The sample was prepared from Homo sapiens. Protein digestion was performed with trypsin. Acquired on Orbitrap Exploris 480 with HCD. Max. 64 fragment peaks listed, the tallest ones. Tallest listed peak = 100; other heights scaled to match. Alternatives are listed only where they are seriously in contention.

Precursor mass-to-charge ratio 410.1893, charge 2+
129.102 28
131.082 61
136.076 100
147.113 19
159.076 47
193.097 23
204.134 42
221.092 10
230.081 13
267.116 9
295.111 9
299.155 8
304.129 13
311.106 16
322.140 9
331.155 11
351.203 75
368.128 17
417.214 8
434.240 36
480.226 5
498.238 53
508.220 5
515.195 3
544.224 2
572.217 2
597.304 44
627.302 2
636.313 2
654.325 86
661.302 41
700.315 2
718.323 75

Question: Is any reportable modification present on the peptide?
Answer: Yes, specifically oxidation on M4.

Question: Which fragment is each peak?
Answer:
129.102 → y1-H2O+
131.082 → a2+
136.076 → imm(Y)
147.113 → y1+
159.076 → b2+
193.097 → int GY-CO
204.134 → y2+
221.092 → int GY
267.116 → int M[+15.9949]F-CO
295.111 → int M[+15.9949]F
299.155 → y5-CH4SO++
304.129 → b3-H2O+
311.106 → int YM[+15.9949]
322.140 → b3+
331.155 → y5++
351.203 → y3+
368.128 → int GYM[+15.9949]
434.240 → y4-CH4SO+
480.226 → y4-H2O+
498.238 → y4+
515.195 → int GYM[+15.9949]F
597.304 → y5-CH4SO+
654.325 → y6-CH4SO+
661.302 → y5+
718.323 → y6+

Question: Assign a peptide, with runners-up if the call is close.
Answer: TGYM[+15.9949]FGK
Confidence in the match: very high, 99%

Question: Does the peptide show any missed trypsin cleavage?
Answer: The peptide contains none.

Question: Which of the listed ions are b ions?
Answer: b2 and b3.

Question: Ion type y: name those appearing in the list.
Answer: y1, y2, y3, y4, y5 and y6.